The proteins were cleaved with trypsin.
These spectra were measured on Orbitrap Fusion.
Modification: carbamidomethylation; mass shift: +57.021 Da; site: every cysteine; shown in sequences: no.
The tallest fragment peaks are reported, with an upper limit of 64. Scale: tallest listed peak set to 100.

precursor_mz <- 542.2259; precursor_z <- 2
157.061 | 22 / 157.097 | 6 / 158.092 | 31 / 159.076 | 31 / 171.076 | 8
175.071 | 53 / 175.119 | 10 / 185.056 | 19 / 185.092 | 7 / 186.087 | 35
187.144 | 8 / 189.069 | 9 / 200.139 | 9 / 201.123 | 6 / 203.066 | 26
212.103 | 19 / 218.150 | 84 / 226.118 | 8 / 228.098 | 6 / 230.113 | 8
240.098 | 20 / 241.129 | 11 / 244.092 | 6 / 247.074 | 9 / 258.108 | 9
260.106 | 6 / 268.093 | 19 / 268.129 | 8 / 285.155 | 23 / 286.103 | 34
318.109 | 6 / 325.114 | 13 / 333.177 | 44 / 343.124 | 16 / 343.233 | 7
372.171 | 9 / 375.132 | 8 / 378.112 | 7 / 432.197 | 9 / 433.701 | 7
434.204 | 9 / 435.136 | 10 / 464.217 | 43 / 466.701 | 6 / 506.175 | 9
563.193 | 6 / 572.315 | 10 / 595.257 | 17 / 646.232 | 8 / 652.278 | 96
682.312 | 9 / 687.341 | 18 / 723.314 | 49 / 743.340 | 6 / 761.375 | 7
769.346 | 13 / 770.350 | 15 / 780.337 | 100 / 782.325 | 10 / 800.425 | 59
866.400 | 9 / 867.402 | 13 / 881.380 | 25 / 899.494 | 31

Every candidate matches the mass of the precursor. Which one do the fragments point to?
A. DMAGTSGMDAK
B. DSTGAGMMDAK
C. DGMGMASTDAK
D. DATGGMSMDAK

Option B. Count of matched b and y ions: 6 for A, 9 for B, 3 for C and 3 for D.

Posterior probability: 0.99
Ions assigned:
y2	218.150
y3	333.177
y4	464.217
y5	595.257
y6	652.278
y7	723.314
y8	780.337
y9	881.380
b2	203.066
y2-H2O	200.139
y2-NH3	201.123
b2-H2O	185.056
b3-H2O	286.103
b4-H2O	343.124
a2	175.071
internal TG	159.076
internal GAG	186.087
internal GM	189.069
internal TGA-H2O	212.103
internal TGA	230.113
internal MD	247.074
internal AGM	260.106
internal MDA	318.109
internal MMD	378.112
internal GMMD	435.136